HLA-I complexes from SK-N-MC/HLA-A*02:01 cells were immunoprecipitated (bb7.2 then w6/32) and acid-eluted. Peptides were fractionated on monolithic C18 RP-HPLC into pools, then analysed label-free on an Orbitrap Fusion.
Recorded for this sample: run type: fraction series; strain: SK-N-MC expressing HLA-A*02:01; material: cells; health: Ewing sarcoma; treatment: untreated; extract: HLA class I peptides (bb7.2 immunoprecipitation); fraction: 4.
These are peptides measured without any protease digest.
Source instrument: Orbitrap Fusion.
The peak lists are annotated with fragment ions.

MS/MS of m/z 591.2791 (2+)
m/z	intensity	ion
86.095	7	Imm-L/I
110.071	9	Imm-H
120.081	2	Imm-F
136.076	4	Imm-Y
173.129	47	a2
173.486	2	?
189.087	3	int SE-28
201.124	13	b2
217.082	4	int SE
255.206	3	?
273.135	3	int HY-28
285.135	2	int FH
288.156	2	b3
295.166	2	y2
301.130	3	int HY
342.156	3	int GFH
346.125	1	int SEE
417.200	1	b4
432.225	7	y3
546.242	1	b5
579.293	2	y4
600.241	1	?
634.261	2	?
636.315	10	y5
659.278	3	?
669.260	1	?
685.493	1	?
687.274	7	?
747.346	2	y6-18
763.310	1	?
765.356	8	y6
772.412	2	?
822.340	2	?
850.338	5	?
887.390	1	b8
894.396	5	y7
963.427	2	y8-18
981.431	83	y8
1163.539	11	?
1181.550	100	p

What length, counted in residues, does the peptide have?
It has 10 residues.

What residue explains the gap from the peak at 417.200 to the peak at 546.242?
The gap amounts to 129.042; the matching residue is glutamate (E) at residue mass 129.043.

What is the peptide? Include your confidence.
SISEEGFHYL
Estimated probability: 99%
Not ruled out: nothing close

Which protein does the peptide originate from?
Calcium/calmodulin-dependent protein kinase type II subunit beta (CAMK2B, Q13554), residues 79 to 88; it is shared, with other genes numbering 2.